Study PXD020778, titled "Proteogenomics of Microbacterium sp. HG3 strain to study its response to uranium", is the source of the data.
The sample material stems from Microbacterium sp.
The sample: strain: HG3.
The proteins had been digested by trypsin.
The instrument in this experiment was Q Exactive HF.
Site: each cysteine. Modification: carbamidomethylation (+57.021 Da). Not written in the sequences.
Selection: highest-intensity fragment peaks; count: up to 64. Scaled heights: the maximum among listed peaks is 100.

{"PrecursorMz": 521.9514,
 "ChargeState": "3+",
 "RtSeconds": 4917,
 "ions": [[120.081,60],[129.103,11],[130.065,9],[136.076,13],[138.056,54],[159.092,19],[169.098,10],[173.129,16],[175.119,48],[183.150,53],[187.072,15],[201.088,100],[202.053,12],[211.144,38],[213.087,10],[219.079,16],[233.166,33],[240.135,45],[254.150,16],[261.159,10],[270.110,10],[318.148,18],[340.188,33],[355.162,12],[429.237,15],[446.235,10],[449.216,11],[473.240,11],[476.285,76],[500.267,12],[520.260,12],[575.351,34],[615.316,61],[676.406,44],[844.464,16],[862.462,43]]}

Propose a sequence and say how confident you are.
AM(ox)VASLLGETVSTLR
Certainty: 99%
Other contenders: nothing close

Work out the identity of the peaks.
- 175.119: y1
- 219.079: b2
- 254.150: b3-CH4SO
- 318.148: b3
- 476.285: y4
- 575.351: y5
- 676.406: y6
- 844.464: y8-H2O
- 862.462: y8

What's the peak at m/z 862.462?
m/z 862.462 is assigned as y8, that is, the last 8 residues (GETVSTLR), charge 1+.

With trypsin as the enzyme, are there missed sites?
Missed cleavages: none.

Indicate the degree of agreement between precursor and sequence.
With a calculated m/z of 521.9519, the error comes to -0.9 ppm.

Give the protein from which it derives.
UDP-N-acetylglucosamine 1-carboxyvinyltransferase (murA, A0ACD4B1I0, Microbacterium maritypicum), residues 45 to 59.